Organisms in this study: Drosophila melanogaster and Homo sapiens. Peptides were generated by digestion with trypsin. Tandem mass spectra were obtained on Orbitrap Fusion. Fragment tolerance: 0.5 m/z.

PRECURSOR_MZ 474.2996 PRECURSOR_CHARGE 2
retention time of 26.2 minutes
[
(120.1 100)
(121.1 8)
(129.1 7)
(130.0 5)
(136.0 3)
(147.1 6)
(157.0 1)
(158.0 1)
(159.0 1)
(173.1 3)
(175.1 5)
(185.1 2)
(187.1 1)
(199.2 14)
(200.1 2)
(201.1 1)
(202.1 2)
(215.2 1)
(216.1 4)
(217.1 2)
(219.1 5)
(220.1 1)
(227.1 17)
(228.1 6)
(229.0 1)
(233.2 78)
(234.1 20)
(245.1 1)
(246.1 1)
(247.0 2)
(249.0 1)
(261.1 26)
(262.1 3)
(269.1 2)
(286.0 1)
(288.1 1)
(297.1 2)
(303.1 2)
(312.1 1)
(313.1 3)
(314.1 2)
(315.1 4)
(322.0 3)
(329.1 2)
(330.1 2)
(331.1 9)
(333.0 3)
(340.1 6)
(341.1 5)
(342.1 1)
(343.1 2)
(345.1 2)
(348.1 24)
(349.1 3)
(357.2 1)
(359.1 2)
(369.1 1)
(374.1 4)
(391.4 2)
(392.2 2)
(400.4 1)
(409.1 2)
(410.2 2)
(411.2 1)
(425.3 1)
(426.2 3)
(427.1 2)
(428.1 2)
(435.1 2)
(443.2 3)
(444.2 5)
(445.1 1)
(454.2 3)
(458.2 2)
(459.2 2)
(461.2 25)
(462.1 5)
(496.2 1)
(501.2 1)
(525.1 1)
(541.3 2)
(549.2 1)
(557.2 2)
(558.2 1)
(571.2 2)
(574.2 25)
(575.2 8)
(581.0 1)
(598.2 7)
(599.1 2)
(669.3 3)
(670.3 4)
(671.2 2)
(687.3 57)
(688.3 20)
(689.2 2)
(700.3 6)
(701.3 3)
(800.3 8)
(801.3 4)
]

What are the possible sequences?
FLLLLNSK
Assignment confidence: almost certain
Alternatives: -

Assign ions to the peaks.
129.1 y1-H2O; 147.1 y1; 216.1 y2-H2O; 233.2 a2; 234.1 y2; 261.1 b2; 330.1 y3-H2O; 331.1 y3-NH3; 348.1 y3; 374.1 b3; 443.2 y4-H2O; 444.2 y4-NH3; 445.1 y4-NH3 13C; 461.2 y4; 462.1 y4 13C; 557.2 y5-NH3; 574.2 y5; 575.2 y5 13C; 669.3 y6-H2O; 687.3 y6; 688.3 y6 13C

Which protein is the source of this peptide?
RE59279p (Dmel\CG3448, Q9VSZ2, Drosophila melanogaster), residues 178 to 185.